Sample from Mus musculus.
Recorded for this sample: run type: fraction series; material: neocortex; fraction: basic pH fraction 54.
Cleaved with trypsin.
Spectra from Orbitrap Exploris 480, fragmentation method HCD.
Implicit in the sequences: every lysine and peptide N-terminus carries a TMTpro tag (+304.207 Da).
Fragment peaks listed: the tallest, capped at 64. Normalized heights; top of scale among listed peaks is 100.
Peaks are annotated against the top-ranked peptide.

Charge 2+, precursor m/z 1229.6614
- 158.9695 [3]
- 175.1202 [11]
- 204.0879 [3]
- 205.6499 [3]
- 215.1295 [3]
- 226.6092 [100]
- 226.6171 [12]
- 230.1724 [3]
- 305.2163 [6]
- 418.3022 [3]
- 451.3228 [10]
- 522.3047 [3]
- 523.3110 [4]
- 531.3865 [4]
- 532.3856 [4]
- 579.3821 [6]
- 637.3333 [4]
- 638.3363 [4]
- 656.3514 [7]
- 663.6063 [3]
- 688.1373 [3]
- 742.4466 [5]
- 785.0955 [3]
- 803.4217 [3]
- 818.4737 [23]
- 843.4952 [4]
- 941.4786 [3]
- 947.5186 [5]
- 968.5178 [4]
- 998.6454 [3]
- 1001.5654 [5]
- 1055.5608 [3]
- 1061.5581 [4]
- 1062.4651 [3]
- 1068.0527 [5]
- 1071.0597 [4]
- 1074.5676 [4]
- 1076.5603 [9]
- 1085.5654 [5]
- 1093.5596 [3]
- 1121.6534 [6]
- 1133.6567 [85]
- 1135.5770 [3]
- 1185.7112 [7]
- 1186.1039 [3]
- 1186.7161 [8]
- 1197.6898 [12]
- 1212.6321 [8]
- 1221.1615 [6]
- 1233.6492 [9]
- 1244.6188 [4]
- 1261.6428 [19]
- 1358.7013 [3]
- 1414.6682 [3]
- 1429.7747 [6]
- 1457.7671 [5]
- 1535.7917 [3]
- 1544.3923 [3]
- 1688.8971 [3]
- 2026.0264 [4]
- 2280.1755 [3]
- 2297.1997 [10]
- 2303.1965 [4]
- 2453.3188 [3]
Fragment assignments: {"y1 +K": 451.3228, "y2 +Q": 579.3821, "y3 +Y": 742.4466, "y4 +T": 843.4952, "y6 +GT": 1001.5654, "y8 +PV": 1197.6898, "b1 +L": 418.3022, "b4 +RED": 818.4737, "b5 +E": 947.5186, "b6 +N": 1061.5581, "b8 +AE": 1261.6428, "b9 +P": 1358.7013, "b10 +V": 1457.7671, "b8-NH3": 1244.6188, "a8": 1233.6492, "a10": 1429.7747, "precursor-NH3^2": 1221.1615, "whole tag": 305.2163}
Rank 1: LREDENAEPVGTTYQK
Confidence in the match: 99%
Modifications: only the fixed ones
Chemical formula: C94[13C]14H174N24[15N]4O36
Cleavages seen: 11 of 15
Protein match: Drebrin (Dbn1, Q9QXS6)
Residues: 150-165
Taxon: Mus musculus
Precursor neutral mass: 2457.308 Da